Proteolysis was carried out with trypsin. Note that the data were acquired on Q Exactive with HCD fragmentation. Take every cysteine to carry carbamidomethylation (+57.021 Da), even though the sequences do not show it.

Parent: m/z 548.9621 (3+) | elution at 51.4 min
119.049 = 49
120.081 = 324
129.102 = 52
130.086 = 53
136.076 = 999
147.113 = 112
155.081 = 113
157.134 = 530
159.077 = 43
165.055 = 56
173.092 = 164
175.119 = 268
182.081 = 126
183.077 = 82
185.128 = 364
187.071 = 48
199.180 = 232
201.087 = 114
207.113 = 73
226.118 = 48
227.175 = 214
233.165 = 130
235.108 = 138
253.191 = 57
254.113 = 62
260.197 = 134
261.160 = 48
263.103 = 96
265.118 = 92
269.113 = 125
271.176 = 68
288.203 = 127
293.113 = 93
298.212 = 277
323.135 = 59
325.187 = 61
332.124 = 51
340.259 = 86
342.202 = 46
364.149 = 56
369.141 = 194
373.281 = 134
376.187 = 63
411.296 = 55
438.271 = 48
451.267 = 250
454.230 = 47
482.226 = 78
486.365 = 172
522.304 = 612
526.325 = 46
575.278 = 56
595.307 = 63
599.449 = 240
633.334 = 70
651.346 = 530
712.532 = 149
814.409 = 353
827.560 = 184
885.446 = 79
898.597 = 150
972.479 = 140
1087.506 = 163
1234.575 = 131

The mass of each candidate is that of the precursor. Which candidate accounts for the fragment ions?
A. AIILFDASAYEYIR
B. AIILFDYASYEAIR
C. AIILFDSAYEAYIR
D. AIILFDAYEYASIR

AIILFDSAYEAYIR, option C. How many b and y ions does each candidate match? 10 for A, 9 for B, 13 for C and 8 for D.

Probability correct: 99%
Fragment assignments:
m/z 120.081: imm F
m/z 136.076: imm Y
m/z 157.134: a2
m/z 159.077: int. SA
m/z 173.092: int. EA-CO
m/z 175.119: y1
m/z 183.077: int. EA-H2O
m/z 185.128: b2
m/z 199.180: int. II-CO
m/z 201.087: int. EA
m/z 207.113: int. AY-CO
m/z 227.175: int. II
m/z 233.165: int. LF-CO
m/z 235.108: int. AY
m/z 261.160: int. LF
m/z 263.103: int. FD
m/z 265.118: int. YE-CO
m/z 271.176: y2-NH3
m/z 288.203: y2
m/z 293.113: int. YE
m/z 298.212: b3
m/z 340.259: int. IIL
m/z 364.149: int. AYE
m/z 376.187: int. LFD
m/z 411.296: b4
m/z 451.267: y3
m/z 522.304: y4
m/z 633.334: y5-H2O
m/z 651.346: y5
m/z 814.409: y6
m/z 885.446: y7
m/z 972.479: y8
m/z 1087.506: y9
m/z 1234.575: y10